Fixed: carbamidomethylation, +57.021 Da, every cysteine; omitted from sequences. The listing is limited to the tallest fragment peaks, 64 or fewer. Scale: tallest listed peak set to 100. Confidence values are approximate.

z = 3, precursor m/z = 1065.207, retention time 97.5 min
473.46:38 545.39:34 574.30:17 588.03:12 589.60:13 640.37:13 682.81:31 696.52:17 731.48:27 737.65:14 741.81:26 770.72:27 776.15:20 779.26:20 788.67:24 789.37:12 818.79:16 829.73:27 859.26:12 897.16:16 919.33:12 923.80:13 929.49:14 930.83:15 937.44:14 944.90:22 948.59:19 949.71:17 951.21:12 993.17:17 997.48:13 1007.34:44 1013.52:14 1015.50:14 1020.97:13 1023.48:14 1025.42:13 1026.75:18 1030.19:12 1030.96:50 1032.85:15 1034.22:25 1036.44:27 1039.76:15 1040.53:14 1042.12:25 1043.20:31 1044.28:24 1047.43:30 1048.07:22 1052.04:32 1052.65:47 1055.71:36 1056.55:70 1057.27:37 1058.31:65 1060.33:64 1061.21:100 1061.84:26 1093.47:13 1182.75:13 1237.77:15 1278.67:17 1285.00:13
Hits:
1) LEGRYDLTPQFAADLTPEAFEAAITPQTK	0.90
Molecular formula: C144H221N35O47 | Share of listed intensity explained: 9% | Bond coverage: 7 of 28 | Observed mass: 3192.599 Da
Labelled peaks: 473.46 -> y4+ | 574.30 -> y5+ | 696.52 -> b12++ | 789.37 -> b14++ | 937.44 -> y18++ | 944.90 -> b17++ | 948.59 -> b8+

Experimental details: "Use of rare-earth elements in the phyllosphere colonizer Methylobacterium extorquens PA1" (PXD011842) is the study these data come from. The biological source of the sample is Methylorubrum extorquens PA1. Recorded for this sample: strain: PA1; material: bacterial cells; setting: in planta (Arabidopsis thaliana phyllosphere). The digesting enzyme was trypsin. Tandem mass spectra were obtained on Orbitrap Fusion by means of HCD fragmentation. Fragments were measured at unit resolution, so match them within 0.5 m/z.